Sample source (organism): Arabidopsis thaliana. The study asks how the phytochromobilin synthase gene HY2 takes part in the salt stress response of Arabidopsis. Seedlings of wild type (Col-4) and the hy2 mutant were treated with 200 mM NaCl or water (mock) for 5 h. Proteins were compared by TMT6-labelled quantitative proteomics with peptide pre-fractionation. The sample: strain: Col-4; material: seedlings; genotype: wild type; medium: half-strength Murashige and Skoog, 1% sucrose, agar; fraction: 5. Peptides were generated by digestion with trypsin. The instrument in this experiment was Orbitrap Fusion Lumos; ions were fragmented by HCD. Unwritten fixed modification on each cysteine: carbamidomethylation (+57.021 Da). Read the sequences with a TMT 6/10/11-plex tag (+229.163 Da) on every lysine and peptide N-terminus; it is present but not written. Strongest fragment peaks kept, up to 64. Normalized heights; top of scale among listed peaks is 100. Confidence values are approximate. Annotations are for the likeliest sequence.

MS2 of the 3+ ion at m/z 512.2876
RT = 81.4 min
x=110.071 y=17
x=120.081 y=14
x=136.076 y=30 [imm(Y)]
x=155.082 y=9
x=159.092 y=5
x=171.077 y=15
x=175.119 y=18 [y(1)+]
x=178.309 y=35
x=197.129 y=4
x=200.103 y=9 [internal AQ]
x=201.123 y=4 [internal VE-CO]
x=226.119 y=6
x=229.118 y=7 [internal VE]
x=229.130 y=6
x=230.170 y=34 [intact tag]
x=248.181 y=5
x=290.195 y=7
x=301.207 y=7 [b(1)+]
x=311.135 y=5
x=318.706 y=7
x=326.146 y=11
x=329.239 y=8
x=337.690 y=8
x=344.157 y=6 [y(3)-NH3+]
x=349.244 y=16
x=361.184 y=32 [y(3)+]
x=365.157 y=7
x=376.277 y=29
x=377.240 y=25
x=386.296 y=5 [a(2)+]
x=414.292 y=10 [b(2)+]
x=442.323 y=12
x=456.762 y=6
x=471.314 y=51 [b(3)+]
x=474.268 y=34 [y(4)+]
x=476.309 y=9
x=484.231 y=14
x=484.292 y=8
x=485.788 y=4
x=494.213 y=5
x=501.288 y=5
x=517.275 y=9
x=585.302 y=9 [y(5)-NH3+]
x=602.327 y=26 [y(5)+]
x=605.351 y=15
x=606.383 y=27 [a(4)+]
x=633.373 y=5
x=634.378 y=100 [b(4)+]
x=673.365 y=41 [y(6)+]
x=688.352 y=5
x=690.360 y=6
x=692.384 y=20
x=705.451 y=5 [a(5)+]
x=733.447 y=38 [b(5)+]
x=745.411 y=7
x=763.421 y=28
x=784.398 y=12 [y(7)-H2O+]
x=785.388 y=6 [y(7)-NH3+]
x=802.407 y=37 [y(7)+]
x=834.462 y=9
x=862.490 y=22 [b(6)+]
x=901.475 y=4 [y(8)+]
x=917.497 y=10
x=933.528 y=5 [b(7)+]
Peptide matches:
1. AIGYVEAQLGER	99%
Elemental formula: C65[13C]4H112N17[15N]O21
Mass error: +3.6 ppm
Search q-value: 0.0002
Precursor neutral mass: 1533.841 Da
Residues the ladder does not order: G10-E11